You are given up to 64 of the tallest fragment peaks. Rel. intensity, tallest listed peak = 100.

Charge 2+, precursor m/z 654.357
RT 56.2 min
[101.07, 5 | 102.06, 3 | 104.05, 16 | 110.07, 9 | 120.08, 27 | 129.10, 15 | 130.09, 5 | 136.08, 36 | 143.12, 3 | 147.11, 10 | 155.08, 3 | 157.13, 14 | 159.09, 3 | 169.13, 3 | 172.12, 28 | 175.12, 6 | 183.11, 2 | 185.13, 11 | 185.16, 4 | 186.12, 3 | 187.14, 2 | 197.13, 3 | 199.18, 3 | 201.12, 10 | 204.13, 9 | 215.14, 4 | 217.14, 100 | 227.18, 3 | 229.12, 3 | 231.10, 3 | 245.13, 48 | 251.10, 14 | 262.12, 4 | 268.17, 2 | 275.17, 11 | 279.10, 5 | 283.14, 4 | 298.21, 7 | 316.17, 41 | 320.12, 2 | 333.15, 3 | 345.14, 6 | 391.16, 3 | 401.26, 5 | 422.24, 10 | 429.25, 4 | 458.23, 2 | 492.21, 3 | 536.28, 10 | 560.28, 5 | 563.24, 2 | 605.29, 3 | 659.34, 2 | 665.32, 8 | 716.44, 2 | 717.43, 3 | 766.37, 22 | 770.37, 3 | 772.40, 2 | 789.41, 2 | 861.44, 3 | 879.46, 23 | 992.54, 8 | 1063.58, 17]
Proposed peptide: MIAILTENFAGK (99%)
Molecular formula: C59H98N14O17S | Share of listed intensity explained: 73% | Protein match: threonine--tRNA ligase (ThrRS, Q8MRL7) | Observed mass: 1306.699 Da | Stretches of unproven order: M1-I2
Peak assignments: {"102.06": "imm. E", "104.05": "imm. M", "120.08": "imm. F", "129.10": "y1-H2O", "130.09": "y1-NH3", "147.11": "y1", "157.13": "int IA-CO", "185.13": "int IA", "187.14": "int LT-CO", "197.13": "int LT-H2O", "199.18": "int IL-CO", "204.13": "y2", "215.14": "int LT", "217.14": "a2", "227.18": "int IL", "231.10": "int TE", "245.13": "b2", "262.12": "int NF", "275.17": "y3", "298.21": "int IAI", "316.17": "b3", "333.15": "int NFA", "345.14": "int TEN", "391.16": "int ENF", "401.26": "a4", "422.24": "y4", "429.25": "b4", "458.23": "int LTEN", "492.21": "int TENF", "536.28": "y5", "665.32": "y6", "766.37": "y7", "861.44": "y8-H2O", "879.46": "y8", "992.54": "y9", "1063.58": "y10"}

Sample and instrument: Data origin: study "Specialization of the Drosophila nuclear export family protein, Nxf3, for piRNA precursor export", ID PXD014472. Taxon: Drosophila melanogaster. Sample details: strain: w1118; material: ovary; genotype: wild type (control); time: 3-5 days old; treatment: Nxf3 immunoprecipitation; extract: anti-Nxf3 immunoprecipitate, on-bead trypsin digest. Peptides were generated by digestion with trypsin. Fragment spectra were generated by HCD and measured on Q Exactive HF.